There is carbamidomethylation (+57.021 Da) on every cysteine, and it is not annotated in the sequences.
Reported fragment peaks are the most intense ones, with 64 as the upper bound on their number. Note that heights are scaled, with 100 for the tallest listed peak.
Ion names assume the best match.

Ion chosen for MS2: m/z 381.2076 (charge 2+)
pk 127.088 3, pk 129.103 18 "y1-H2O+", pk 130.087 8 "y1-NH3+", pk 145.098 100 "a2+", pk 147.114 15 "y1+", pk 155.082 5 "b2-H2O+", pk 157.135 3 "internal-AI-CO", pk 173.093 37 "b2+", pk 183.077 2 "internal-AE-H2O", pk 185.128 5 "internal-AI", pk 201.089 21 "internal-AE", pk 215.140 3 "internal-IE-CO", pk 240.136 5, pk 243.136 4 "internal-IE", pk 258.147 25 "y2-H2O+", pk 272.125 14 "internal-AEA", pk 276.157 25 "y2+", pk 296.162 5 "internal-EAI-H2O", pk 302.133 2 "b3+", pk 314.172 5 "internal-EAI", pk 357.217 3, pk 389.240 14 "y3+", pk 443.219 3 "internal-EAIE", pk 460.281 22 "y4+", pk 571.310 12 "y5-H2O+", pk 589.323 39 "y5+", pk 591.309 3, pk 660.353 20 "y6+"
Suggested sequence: TAEAIEK
Probability correct: 99%
Also possible: nothing close
Mods: none
Error: +5.2 ppm
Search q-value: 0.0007
Precursor neutral mass: 760.401 Da
Order taken from the database: none

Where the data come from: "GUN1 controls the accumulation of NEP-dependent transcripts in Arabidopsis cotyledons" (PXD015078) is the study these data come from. Taxonomy: Arabidopsis thaliana. Soluble proteins from ground 6 DAS seedlings in HEPES buffer, short SDS-PAGE, in-gel trypsin digestion; nanoLC on a 40 cm C18 column, 60 min gradient, Q Exactive HF DDA (top 30). Recorded for this sample: strain: Col-0; genotype: wild type; material: seedlings (cotyledons); treatment: lincomycin; time: 6 days after sowing; extract: soluble protein fraction. The enzyme used for digestion was trypsin.